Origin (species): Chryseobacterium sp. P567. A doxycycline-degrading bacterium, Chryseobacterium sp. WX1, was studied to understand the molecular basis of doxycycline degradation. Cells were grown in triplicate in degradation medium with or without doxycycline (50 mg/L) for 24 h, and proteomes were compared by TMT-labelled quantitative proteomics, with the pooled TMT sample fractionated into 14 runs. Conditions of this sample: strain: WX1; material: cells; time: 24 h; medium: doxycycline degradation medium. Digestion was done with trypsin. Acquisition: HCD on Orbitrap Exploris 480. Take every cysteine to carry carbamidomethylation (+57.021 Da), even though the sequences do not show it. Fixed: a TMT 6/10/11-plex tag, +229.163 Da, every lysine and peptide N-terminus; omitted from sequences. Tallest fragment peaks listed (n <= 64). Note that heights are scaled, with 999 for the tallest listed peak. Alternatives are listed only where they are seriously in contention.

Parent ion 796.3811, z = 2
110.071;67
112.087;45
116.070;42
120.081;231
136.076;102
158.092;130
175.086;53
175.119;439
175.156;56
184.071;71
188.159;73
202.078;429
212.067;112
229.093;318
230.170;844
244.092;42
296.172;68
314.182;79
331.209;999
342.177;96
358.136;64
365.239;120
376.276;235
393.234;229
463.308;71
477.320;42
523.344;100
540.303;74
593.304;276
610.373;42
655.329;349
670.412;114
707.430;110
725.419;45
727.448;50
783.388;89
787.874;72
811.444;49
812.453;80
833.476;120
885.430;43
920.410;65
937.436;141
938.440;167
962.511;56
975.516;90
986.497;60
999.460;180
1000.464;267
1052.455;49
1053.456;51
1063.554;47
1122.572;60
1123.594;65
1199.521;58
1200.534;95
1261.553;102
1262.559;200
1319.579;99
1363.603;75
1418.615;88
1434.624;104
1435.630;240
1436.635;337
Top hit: YFDQTDFDGVR - confident, 99%
PTMs: only the fixed ones
Calculated monoisotopic mass: 1590.7517 Da
Precursor mass error: -2.6 ppm
Neutral mass: 1590.748 Da
Cleavage: one end was not made by the enzyme
Assignments: imm. R-NH3 112.087, imm. F 120.081, imm. Y 136.076, y1-NH3 158.092, y1 175.119, cleaved tag 230.170, int DQ 244.092, y3-NH3 314.182, y3 331.209, a1 365.239, b1 393.234, b2 540.303, y5 593.304, b3 655.329, b4 783.388, precursor-NH3++ 787.874, y8-NH3 920.410, y8 937.436, y8 iso1 938.440, b6 999.460, y9 1052.455, y9 iso1 1053.456, y10 1199.521, b8 1261.553